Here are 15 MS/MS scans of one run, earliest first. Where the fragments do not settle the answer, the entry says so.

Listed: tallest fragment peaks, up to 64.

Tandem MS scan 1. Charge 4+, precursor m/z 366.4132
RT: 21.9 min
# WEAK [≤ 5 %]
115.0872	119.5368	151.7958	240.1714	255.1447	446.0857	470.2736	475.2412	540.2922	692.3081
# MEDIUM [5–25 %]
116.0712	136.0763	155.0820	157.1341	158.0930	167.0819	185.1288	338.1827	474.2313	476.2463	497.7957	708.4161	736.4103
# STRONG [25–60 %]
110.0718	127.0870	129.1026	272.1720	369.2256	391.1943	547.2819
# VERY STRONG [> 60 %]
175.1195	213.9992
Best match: GPPNHHMGPM(+15.99)SER
Match probability: 70%
Alternatives: GPPNHHM(+15.99)GPMSER, 20%
Localization is not certain.
Peak labels under the best match: 110.0718 is immonium H, 127.0870 is a2, 155.0820 is b2, 158.0930 is y1-NH3, 175.1195 is y1, 391.1943 is y3, 474.2313 is y4-CH4SO, 692.3081 is y6

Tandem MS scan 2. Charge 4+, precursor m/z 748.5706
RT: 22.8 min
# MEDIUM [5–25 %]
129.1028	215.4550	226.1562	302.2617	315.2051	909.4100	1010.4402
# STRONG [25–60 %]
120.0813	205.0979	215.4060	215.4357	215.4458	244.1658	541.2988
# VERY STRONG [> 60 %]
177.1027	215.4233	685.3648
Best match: GFEEEHKDSDDDSSDDEQEKKPEAPK
Match probability: 60%
Peak labels: 120.0813 is immonium F, 129.1028 is y1-H2O, 177.1027 is a2, 205.0979 is b2, 226.1562 is y2-H2O, 244.1658 is y2, 315.2051 is y3, 541.2988 is y5, 909.4100 is y16 2+, 1010.4402 is y18 2+

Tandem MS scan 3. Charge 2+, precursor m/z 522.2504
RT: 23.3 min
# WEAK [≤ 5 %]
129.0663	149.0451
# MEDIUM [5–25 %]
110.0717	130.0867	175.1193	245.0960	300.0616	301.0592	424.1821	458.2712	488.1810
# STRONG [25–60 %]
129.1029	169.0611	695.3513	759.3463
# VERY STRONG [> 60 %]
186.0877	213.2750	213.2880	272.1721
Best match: GQVPM(+15.99)QDPR
Match probability: 99%
Peak labels: 169.0611 is b2-NH3, 175.1193 is y1, 186.0877 is b2, 245.0960 is int. PM(+15.99), 272.1721 is y2, 488.1810 is int. PM(+15.99)QD, 695.3513 is y6-CH4SO, 759.3463 is y6

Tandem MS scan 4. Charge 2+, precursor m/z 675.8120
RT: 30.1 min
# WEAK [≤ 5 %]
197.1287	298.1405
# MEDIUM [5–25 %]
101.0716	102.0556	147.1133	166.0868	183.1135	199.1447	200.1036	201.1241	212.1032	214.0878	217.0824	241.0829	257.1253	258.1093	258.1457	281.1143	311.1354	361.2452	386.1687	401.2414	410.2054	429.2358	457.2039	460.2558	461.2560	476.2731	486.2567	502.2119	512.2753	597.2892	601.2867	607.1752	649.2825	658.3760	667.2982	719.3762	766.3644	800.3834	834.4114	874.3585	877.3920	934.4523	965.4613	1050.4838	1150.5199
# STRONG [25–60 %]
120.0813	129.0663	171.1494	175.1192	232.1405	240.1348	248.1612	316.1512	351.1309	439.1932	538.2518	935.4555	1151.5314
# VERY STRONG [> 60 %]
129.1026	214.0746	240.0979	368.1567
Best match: GAAGEPEAGSDYVK
Match probability: 90%
Peak labels: 101.0716 is a2, 102.0556 is immonium E, 129.0663 is b2, 129.1026 is y1-H2O, 147.1133 is y1, 200.1036 is b3, 240.0979 is int. AGE-H2O, 257.1253 is b4, 258.1093 is int. AGE, 298.1405 is int. PEA, 368.1567 is b5-H2O, 386.1687 is b5, 667.2982 is prec-NH3 2+, 965.4613 is y9, 1151.5314 is y11

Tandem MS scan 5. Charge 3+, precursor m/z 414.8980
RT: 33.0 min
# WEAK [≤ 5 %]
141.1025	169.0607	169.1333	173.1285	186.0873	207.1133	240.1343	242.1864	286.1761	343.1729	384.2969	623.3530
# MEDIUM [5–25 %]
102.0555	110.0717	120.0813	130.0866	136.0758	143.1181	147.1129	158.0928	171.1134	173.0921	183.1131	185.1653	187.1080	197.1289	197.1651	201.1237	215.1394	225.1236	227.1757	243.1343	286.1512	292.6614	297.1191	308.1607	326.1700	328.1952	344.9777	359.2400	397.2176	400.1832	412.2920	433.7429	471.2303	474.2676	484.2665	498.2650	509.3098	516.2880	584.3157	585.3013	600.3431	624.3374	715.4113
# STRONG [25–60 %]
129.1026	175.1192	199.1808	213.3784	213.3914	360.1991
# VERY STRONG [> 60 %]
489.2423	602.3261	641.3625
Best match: KLGINDIEGQR
Match probability: 99%
Peak labels: 102.0555 is immonium E, 141.1025 is b3-H2O 2+, 143.1181 is int. LG-CO, 158.0928 is y1-NH3, 171.1134 is int. LG, 175.1192 is y1, 186.0873 is int. GQ, 215.1394 is int. IE-CO, 225.1236 is int. IE-H2O, 242.1864 is b2, 243.1343 is int. IE, 286.1512 is y2-NH3, 292.6614 is y5-H2O 2+, 343.1729 is y3-NH3, 360.1991 is y3, 384.2969 is a4, 400.1832 is int. GIND, 412.2920 is b4, 471.2303 is y4-H2O, 489.2423 is y4, 509.3098 is b5-NH3, 584.3157 is y5-H2O, 585.3013 is y5-NH3, 602.3261 is y5, 623.3530 is b6-H2O, 624.3374 is b6-NH3, 641.3625 is b6

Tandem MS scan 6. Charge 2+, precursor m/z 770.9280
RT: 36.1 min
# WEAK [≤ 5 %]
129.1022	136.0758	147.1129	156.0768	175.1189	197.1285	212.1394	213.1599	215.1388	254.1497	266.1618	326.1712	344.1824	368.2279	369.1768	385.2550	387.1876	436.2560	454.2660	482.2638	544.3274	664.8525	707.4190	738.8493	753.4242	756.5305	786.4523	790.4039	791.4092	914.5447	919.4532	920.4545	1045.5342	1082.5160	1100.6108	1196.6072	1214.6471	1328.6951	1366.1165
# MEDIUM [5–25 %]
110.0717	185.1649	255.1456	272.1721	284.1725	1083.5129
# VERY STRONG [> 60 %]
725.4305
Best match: LVNNGEKLEFLHK
Match probability: 99%
Peak labels: 110.0717 is immonium H, 129.1022 is y1-H2O, 147.1129 is y1, 185.1649 is a2, 213.1599 is b2, 266.1618 is y2-H2O, 284.1725 is y2, 544.3274 is y4, 664.8525 is y11 2+, 786.4523 is y6, 914.5447 is y7, 1100.6108 is y9, 1214.6471 is y10, 1328.6951 is y11

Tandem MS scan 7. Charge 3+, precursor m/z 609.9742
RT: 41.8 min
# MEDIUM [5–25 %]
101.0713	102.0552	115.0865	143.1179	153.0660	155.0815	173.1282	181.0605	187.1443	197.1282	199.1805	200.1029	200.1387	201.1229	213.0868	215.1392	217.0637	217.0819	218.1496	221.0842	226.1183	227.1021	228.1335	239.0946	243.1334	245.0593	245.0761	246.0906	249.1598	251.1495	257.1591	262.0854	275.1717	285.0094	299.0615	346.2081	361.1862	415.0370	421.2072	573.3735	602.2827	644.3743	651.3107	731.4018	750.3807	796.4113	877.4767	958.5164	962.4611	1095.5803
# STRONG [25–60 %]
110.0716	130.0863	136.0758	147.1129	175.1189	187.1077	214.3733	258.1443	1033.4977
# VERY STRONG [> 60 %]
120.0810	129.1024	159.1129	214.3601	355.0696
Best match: M(+15.99)NMNILHQEELIAQK
Match probability: 75%
Alternatives: MNM(+15.99)NILHQEELIAQK, 10%
Localization is not certain.
Peak labels under the best match: 101.0713 is immonium Q, 102.0552 is immonium E, 110.0716 is immonium H, 129.1024 is y1-H2O, 130.0863 is y1-NH3, 147.1129 is y1, 245.0593 is b2-NH3, 257.1591 is y2-H2O, 258.1443 is y2-NH3, 262.0854 is b2, 275.1717 is y2, 346.2081 is y3, 958.5164 is y8, 1095.5803 is y9

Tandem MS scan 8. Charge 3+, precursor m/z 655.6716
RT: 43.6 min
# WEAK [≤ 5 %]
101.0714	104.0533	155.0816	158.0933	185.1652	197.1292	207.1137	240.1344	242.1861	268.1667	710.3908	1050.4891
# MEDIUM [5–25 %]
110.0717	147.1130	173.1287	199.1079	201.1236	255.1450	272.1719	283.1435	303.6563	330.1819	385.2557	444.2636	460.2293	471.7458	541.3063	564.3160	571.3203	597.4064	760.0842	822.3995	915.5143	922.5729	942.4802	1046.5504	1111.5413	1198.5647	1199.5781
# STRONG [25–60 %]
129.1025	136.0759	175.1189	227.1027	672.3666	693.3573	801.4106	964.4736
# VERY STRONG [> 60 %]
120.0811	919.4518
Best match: KLKTEDSLMPEEEFLR
Match probability: 90%
Peak labels: 104.0533 is immonium M, 120.0811 is immonium F, 158.0933 is y1-NH3, 175.1189 is y1, 242.1861 is b2, 460.2293 is y7 2+, 564.3160 is y4, 693.3573 is y5, 822.3995 is y6, 915.5143 is b8, 919.4518 is y7, 1046.5504 is b9, 1050.4891 is y8

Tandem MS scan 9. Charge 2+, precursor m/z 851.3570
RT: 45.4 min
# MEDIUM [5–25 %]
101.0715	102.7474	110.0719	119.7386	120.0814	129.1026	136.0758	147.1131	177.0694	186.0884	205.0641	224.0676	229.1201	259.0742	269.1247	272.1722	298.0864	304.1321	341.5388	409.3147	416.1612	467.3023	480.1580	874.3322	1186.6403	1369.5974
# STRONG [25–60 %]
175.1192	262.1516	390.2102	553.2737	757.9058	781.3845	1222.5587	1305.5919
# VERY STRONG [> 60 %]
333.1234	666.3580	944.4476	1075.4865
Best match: M(+15.99)GQM(+15.99)FMYDLYQSR
Match probability: 99%
Peak labels: 101.0715 is immonium Q, 120.0814 is immonium F, 136.0758 is immonium Y, 175.1192 is y1, 177.0694 is a2, 186.0884 is int. GQ, 205.0641 is b2, 229.1201 is int. DL, 262.1516 is y2, 269.1247 is b3-CH4SO, 333.1234 is b3, 390.2102 is y3, 416.1612 is b4-CH4SO, 480.1580 is b4, 553.2737 is y4, 666.3580 is y5, 781.3845 is y6, 944.4476 is y7, 1075.4865 is y8, 1222.5587 is y9, 1305.5919 is y10-CH4SO, 1369.5974 is y10

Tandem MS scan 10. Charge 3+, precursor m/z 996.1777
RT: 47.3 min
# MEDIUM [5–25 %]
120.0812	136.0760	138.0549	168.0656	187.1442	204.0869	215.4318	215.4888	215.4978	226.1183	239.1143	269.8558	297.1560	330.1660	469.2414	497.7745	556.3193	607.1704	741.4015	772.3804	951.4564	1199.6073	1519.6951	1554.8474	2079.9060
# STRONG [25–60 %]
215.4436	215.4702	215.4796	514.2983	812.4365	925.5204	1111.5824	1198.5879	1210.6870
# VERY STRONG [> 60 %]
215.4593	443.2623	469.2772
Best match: RLSAQGQAISVVGSLSSM(+15.99)SPLEEEAPQAK
Match probability: 90%
Peak labels: 226.1183 is int. PQ, 297.1560 is int. APQ, 443.2623 is y4, 497.7745 is b10-H2O 2+, 514.2983 is y5, 556.3193 is b5, 741.4015 is b7, 772.3804 is y7, 812.4365 is b8, 925.5204 is b9, 1198.5879 is y11, 1210.6870 is b12, 1519.6951 is y14, 1554.8474 is b16

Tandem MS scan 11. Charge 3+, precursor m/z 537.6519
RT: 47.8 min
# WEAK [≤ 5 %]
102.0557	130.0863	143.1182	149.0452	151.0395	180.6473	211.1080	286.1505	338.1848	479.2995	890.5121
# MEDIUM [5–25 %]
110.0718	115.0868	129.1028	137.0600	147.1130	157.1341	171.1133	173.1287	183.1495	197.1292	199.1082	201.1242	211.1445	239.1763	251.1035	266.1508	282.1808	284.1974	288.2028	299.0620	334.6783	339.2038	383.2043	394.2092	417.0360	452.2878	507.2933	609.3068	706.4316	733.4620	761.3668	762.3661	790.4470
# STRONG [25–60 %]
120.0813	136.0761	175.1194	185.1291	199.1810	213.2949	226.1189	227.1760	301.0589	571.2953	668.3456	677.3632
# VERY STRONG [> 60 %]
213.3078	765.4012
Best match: LILPAPQIPPPNNAR
Match probability: 90%
Peak labels: 175.1194 is y1, 199.1810 is a2, 227.1760 is b2, 266.1508 is int. PAP, 282.1808 is int. LPA, 286.1505 is y5 2+, 334.6783 is y6 2+, 339.2038 is int. PQI, 383.2043 is y7 2+, 394.2092 is int. PAPQ, 507.2933 is int. PAPQI, 571.2953 is y5, 668.3456 is y6, 733.4620 is b7, 765.4012 is y7

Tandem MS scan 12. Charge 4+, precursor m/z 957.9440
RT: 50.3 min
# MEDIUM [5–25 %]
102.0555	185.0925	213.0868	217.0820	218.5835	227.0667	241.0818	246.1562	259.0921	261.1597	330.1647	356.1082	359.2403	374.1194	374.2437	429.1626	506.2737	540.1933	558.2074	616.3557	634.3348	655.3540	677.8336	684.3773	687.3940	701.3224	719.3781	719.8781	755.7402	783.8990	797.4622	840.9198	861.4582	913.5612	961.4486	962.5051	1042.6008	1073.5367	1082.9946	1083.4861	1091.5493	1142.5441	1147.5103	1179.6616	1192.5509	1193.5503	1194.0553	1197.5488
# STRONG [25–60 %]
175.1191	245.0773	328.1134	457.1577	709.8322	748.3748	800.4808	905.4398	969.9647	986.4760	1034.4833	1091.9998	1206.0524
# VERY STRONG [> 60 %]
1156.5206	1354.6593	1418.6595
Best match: RAFLQAILEHEEENEEEDEVPDDETLNQM(+15.99)IAR
Match probability: 99%
Peak labels: 102.0555 is immonium E, 175.1191 is y1, 185.0925 is int. PD-CO, 213.0868 is int. PD, 217.0820 is int. ED-CO, 227.0667 is int. ED-H2O, 241.0818 is int. EE-H2O, 245.0773 is int. ED, 246.1562 is y2, 259.0921 is int. EE, 261.1597 is int. FL, 328.1134 is int. PDD, 356.1082 is int. EED-H2O, 359.2403 is y3, 374.1194 is int. EED, 457.1577 is int. PDDE, 506.2737 is y4, 558.2074 is int. PDDET, 616.3557 is b5, 634.3348 is y5, 677.8336 is y12-CH4SO 2+, 684.3773 is y6-CH4SO, 687.3940 is b6, 701.3224 is y12-NH3 2+, 709.8322 is y12 2+, 719.3781 is b12 2+, 719.8781 is b12 2+ isotope, 748.3748 is y6, 783.8990 is b13 2+, 797.4622 is y7-CH4SO, 800.4808 is b7, 840.9198 is b14 2+, 861.4582 is y7, 905.4398 is b15 2+, 913.5612 is b8, 961.4486 is b16-NH3 2+, 962.5051 is y8, 969.9647 is b16 2+, 1034.4833 is b17 2+, 1042.6008 is b9, 1073.5367 is y9-H2O, 1082.9946 is b18-H2O 2+, 1083.4861 is b18-NH3 2+, 1091.5493 is y9, 1091.9998 is b18 2+, 1147.5103 is b19-H2O 2+, 1156.5206 is b19 2+, 1179.6616 is b10, 1197.5488 is b20-NH3 2+, 1206.0524 is b20 2+, 1354.6593 is y12-CH4SO, 1418.6595 is y12

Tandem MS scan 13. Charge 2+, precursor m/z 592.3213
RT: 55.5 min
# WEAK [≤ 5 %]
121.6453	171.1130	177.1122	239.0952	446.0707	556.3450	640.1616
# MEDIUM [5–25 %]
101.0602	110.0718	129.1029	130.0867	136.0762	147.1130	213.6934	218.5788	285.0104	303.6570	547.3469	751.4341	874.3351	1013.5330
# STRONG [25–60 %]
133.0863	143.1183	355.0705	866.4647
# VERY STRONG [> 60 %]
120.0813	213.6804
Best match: LGFETQVYVK
Match probability: 90%
Peak labels: 120.0813 is immonium F, 129.1029 is y1-H2O, 130.0867 is y1-NH3, 136.0762 is immonium Y, 143.1183 is a2, 147.1130 is y1, 171.1130 is b2, 866.4647 is y7, 1013.5330 is y8

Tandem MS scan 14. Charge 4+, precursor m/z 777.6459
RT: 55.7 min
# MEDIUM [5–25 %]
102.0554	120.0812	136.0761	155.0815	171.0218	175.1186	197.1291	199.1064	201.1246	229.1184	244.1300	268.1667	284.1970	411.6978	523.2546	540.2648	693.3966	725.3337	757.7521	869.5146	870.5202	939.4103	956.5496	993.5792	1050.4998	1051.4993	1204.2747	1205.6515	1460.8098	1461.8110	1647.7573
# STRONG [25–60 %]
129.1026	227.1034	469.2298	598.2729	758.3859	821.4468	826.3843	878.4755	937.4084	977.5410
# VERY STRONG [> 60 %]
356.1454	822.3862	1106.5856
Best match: KGPAPELQGVEVALAPEELELDPMAM(+15.99)TQK
Match probability: 85%
Peak labels: 102.0554 is immonium E, 129.1026 is y1-H2O, 155.0815 is int. GP, 199.1064 is int. PE-CO, 201.1246 is int. VE-CO, 227.1034 is int. PE, 229.1184 is int. VE, 284.1970 is int. VAL, 356.1454 is int. PEE, 411.6978 is y7 2+, 469.2298 is int. PEEL, 523.2546 is y4, 598.2729 is int. PEELE, 693.3966 is b7, 725.3337 is y6, 758.3859 is y7-CH4SO, 821.4468 is b8, 822.3862 is y7, 878.4755 is b9, 937.4084 is y8, 977.5410 is b10, 1050.4998 is y9, 1051.4993 is y9 isotope, 1106.5856 is b11, 1205.6515 is b12, 1460.8098 is b15, 1647.7573 is y14

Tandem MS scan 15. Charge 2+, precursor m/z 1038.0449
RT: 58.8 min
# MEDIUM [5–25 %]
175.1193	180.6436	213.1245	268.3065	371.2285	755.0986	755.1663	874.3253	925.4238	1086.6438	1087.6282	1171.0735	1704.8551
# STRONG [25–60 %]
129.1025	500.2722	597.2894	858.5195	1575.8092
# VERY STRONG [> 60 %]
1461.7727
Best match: KLEENPYDLDAWSILIR
Match probability: 90%
Peak labels: 175.1193 is y1, 371.2285 is b3, 500.2722 is b4, 597.2894 is b5-NH3, 858.5195 is y7, 1086.6438 is y9, 1461.7727 is y12, 1575.8092 is y13, 1704.8551 is y14

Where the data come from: Sample details: material: SDS-PAGE gel band of immunoprecipitate; treatment: immunoprecipitation with monoclonal antibody; extract: antibody pull-down, in-gel digest. For digestion, trypsin was used. Fragmentation technique: HCD.